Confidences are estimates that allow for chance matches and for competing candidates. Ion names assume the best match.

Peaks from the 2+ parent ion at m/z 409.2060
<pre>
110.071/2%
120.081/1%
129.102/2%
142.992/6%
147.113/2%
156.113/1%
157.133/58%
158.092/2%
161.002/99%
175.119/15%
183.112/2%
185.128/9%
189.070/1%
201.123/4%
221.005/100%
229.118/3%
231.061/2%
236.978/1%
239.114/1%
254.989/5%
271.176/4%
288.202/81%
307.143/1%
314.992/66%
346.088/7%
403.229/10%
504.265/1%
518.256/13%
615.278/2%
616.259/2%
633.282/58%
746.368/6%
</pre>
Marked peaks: 175.119 y1+ +R, 288.202 y2+ +I, 403.229 y3+ +D, 518.256 y4+ +D, 633.282 y5+ +D, 746.368 y6+ +L, 185.128 b2+ +AL, 158.092 y1-NH3+, 271.176 y2-NH3+, 615.278 y5-H2O+, 616.259 y5-NH3+, 157.133 a2+, 201.123 int(LD-CO), 229.118 int(LD), 231.061 int(DD), 346.088 int(DDD)
Proposed sequence: ALDDDIR, 0.99
PTMs: none | Calculated monoisotopic mass: 816.3977 Da | Matched intensity: 49% | Cleavages seen: 6 of 6 | Measured neutral mass: 816.397 Da | Order not fixed by the main ion series: none

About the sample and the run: Digestion enzyme: trypsin. Data were collected on Orbitrap Fusion Lumos.